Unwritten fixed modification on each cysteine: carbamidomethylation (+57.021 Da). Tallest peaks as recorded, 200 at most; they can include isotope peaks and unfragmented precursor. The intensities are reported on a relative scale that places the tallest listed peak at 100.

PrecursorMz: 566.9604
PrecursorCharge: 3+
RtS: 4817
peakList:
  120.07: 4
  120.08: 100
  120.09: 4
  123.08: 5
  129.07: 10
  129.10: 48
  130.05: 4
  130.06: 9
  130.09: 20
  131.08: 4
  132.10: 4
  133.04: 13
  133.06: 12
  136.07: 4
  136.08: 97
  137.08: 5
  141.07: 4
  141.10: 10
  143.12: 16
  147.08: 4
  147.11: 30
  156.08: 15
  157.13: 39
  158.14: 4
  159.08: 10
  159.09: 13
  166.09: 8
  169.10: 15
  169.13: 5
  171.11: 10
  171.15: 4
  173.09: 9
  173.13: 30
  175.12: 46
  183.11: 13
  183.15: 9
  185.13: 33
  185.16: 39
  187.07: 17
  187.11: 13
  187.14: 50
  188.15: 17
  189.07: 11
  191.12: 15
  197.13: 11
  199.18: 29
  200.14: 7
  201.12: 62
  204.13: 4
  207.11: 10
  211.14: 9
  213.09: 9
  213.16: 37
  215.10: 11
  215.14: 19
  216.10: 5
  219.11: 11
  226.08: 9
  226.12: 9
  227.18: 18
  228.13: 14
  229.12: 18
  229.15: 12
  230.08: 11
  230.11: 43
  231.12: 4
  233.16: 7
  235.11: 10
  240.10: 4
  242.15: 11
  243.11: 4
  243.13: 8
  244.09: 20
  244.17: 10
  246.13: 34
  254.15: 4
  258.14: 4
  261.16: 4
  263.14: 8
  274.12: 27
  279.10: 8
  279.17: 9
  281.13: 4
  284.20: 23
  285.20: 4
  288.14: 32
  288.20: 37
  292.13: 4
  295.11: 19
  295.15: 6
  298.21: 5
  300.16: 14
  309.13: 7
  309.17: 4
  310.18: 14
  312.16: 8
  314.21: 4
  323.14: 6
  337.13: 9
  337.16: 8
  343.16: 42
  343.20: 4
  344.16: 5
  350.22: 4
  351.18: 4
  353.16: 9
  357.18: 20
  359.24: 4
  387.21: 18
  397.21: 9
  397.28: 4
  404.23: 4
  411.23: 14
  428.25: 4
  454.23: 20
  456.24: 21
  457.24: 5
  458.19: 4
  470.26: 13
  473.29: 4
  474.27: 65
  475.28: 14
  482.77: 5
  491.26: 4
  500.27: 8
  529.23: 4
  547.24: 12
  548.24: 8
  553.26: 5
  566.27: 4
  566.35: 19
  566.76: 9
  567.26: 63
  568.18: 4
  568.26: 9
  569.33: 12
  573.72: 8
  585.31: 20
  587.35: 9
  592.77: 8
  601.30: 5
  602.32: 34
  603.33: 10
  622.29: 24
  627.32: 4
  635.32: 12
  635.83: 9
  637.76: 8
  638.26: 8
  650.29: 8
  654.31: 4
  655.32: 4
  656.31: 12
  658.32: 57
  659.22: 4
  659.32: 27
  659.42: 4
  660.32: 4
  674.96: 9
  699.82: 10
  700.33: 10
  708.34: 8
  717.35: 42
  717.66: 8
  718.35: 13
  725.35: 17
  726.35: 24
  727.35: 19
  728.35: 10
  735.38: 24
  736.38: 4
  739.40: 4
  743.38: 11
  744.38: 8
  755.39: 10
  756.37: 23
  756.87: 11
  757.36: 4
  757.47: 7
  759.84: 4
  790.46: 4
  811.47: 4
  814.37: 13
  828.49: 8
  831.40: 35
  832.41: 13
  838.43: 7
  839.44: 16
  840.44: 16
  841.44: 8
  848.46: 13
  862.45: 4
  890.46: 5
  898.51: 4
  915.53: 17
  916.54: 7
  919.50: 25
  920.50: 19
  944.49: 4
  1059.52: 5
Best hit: VDQLLADLNDQGELR - confident
PTMs: none
Calculated mass: 1697.8584 Da
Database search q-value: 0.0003
Protein match: Ankyrin repeat protein 1 (GL50803_0010219, A8BKY2)
Measured neutral mass: 1697.859 Da
Fragment matches:
175.12 → y1+
288.20 → y2+
474.27 → y4+
602.32 → y5+
717.35 → y6+
831.40 → y7+
215.10 → b2+
343.16 → b3+
456.24 → b4+
569.33 → b5+
755.39 → b7+
700.33 → y6-NH3+
814.37 → y7-NH3+
187.11 → a2+
428.25 → a4+
344.16 → b3+ iso1
457.24 → b4+ iso1
603.33 → y5+ iso1
718.35 → y6+ iso1

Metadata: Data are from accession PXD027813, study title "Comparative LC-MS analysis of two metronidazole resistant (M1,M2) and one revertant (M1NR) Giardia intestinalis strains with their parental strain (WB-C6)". The sample was obtained from Giardia lamblia ATCC 50803. Sample details: material: trophozoite cells; medium: TYI-S-33; strain: WB-C6; genotype: parental, metronidazole sensitive. The proteins underwent trypsin digestion. Instrument: Q Exactive Plus (fragmentation by HCD).